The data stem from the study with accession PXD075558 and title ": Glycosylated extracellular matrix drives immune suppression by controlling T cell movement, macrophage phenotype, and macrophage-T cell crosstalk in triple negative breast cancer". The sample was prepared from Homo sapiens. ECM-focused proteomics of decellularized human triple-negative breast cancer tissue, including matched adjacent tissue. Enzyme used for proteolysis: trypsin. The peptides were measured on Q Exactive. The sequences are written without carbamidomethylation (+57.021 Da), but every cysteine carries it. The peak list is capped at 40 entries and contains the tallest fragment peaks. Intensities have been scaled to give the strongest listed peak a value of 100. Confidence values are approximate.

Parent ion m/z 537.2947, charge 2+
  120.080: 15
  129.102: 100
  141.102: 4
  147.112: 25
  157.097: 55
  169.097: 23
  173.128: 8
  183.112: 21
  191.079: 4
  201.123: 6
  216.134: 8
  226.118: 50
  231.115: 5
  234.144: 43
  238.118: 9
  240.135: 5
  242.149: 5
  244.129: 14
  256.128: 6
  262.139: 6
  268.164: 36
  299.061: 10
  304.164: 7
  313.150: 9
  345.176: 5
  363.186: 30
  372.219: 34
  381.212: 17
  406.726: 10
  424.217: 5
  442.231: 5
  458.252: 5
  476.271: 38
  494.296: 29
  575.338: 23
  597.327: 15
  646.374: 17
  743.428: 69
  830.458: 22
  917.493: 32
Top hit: KDSPEEKIK
Match confidence: confident
PTMs: none
Formula: C46H80N12O17
Precursor error: -1.5 ppm
Protein: Intraflagellar transport protein 88 homolog (IFT88, Q13099)
Species: Homo sapiens
Residues whose order the peaks leave open: K1-D2, E5-I8
Assignments: 129.102 [y1-18], 743.428 [y6], 226.118 [b2-18], 372.219 [y6^2], 147.112 [y1], 830.458 [y7], 646.374 [y5], 597.327 [internal PEEKI], 244.129 [b2], 406.726 [y7-18^2], 313.150 [b3-18], 216.134 [a2]